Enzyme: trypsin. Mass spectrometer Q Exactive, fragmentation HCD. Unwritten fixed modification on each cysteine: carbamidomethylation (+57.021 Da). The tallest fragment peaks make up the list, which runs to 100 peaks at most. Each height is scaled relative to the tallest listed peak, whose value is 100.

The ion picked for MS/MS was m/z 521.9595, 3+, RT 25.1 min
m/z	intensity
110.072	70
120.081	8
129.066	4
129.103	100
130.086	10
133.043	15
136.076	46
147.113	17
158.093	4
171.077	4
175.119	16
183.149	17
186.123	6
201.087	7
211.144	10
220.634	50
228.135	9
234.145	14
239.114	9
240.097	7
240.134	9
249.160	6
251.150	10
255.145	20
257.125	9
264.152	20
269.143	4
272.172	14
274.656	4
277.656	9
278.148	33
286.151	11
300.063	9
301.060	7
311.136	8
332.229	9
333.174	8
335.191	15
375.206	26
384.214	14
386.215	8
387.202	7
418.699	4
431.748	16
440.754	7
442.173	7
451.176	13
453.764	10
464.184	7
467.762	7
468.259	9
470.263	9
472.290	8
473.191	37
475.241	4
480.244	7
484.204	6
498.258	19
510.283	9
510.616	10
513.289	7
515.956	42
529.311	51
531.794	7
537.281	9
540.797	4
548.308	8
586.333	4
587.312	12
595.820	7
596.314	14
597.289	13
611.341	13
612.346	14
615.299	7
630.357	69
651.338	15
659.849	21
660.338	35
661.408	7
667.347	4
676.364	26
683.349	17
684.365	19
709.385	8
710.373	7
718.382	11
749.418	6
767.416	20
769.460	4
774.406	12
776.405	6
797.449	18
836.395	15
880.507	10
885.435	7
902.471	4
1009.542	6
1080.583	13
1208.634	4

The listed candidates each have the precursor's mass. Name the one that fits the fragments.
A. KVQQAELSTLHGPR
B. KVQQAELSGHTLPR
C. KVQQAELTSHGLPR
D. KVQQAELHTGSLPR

KVQQAELHTGSLPR (D).

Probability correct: 99%
Ion assignments: imm(H) at 110.072, y6 at 630.357, y5 at 529.311, precursor-H2O+++ at 515.956, y12-NH3++ at 660.338, y7-H2O++ at 375.206, y12-H2O++ at 659.849, y2-NH3 at 255.145, y7 at 767.416, b6 at 684.365, b7 at 797.449, y8-H2O++ at 431.748, y1 at 175.119, y7++ at 384.214, y11-NH3++ at 596.314, y2 at 272.172, y6-H2O at 612.346, y10 at 1080.583, y13++ at 718.382, b2-NH3 at 211.144, LH internal at 251.150, y8 at 880.507, HT internal at 239.114, QQ internal at 257.125, y4-NH3++ at 228.135, y13-H2O++ at 709.385, y4 at 472.290, y8++ at 440.754, b8++ at 467.762, y10-H2O++ at 531.794, y11-H2O++ at 595.820, AE internal at 201.087, y9 at 1009.542, y7-H2O at 749.418, b6-NH3 at 667.347, y1-NH3 at 158.093, y10++ at 540.797, y11 at 1208.634, a7 at 769.460